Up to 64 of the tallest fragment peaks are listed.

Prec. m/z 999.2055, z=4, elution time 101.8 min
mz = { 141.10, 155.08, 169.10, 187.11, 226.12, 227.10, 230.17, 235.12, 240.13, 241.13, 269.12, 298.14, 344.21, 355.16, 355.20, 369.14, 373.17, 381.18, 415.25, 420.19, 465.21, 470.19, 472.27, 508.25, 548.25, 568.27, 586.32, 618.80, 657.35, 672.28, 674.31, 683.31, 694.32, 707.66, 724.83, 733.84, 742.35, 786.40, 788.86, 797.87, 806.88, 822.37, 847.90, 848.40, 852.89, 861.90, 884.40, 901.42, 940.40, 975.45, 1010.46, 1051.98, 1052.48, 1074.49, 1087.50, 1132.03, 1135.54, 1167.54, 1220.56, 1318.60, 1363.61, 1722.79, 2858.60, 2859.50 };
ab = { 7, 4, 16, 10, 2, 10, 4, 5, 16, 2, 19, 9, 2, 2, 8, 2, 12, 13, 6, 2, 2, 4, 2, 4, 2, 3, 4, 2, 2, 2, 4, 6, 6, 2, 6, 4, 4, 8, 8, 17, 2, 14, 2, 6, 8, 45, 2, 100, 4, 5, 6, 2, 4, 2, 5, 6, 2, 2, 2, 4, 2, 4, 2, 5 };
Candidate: [+229.1629]-NAGNAEDPHTETQQPEATAAATSNPSSM[+15.9949]TDTPGNPAAP (prob. 0.98)
Modifications: a TMT 6/10/11-plex tag on the N-terminus and oxidation on M28
Calculated monoisotopic mass: 3992.7769 Da
Precursor error: +4.0 ppm
Matched intensity: 82%
Bonds covered: 19 of 37
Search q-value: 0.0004
Protein match: BAG family molecular chaperone regulator 3 (BAG3, O95817)
Position in protein: 538-575
Neutral mass: 3992.793 Da
Order taken from the database: P8-H9, P15-A17, T18-A20, T22-N24, P25-N34, P35-A36, A37-P38
Peak labels: 155.08 PG internal, 169.10 y2-H2O, 187.11 y2, 226.12 QP internal, 227.10 PE internal, 230.17 whole tag, 235.12 PH internal, 240.13 y3-H2O, 269.12 PGN internal, 298.14 PEA internal, 344.21 b1, 355.16 QPE internal, 355.20 y4, 373.17 EATA internal, 415.25 b2, 465.21 PHTE internal, 472.27 b3, 508.25 PGNPAA internal, 568.27 b9 2+, 586.32 b4, 618.80 b10 2+, 657.35 b5, 674.31 b11-H2O 2+, 683.31 b11 2+, 694.32 PHTETQ internal, 724.83 b12-H2O 2+, 733.84 b12 2+, 786.40 b6, 788.86 b13-H2O 2+, 797.87 b13 2+, 852.89 b14-H2O 2+, 861.90 b14 2+, 884.40 b7-NH3, 901.42 b7, 1010.46 b17 2+, 1051.98 b18-H2O 2+, 1052.48 b18-NH3 2+, 1087.50 b19-H2O 2+, 1132.03 b20 2+, 1135.54 b9, 1167.54 b21 2+, 1318.60 b24 2+, 1722.79 b14

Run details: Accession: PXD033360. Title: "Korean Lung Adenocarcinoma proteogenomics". The sample was obtained from Homo sapiens. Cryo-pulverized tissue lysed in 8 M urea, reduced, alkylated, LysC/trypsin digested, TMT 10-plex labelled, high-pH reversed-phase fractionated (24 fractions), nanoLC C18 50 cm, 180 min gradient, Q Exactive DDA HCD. Experimental condition: material: lung tissue; clinical group: never-smoker lung adenocarcinoma without EGFR or ALK alteration; extract: tryptic peptides, high-pH reversed-phase fraction, global proteome; fraction: 20. Proteolytic enzyme: trypsin. The fragmentation method was HCD, and the measurements were made on Q Exactive.